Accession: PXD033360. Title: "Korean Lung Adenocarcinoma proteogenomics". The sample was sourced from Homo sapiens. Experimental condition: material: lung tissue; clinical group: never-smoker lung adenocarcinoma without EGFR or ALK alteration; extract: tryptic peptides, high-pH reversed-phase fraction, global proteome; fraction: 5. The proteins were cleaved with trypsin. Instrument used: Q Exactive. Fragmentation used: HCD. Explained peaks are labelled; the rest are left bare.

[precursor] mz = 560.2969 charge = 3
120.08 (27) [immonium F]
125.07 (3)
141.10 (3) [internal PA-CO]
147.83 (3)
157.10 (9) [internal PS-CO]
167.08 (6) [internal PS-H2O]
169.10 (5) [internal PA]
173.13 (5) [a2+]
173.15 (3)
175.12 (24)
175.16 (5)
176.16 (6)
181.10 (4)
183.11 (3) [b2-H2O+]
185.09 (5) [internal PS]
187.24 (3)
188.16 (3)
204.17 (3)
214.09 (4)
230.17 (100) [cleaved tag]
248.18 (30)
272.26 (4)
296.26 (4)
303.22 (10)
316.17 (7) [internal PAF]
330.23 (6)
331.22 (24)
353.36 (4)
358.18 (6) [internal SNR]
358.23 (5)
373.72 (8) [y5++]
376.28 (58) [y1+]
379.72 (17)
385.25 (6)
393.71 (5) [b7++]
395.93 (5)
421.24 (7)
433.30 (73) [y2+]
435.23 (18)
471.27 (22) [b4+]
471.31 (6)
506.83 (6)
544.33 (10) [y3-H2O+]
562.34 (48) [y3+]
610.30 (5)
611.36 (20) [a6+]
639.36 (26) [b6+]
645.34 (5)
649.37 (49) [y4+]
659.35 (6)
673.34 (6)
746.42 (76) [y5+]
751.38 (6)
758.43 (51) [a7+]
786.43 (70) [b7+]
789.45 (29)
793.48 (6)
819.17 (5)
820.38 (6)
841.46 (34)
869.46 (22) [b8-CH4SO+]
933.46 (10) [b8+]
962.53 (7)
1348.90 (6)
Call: ISNRPAFM[+15.9949]PSEGK[+229.1629] (confidence 0.50) / LSNRPAFM[+15.9949]PSEGK[+229.1629] (confidence 0.50)
These differ only by I and L, which have the same mass.
Precursor neutral mass: 1677.869 Da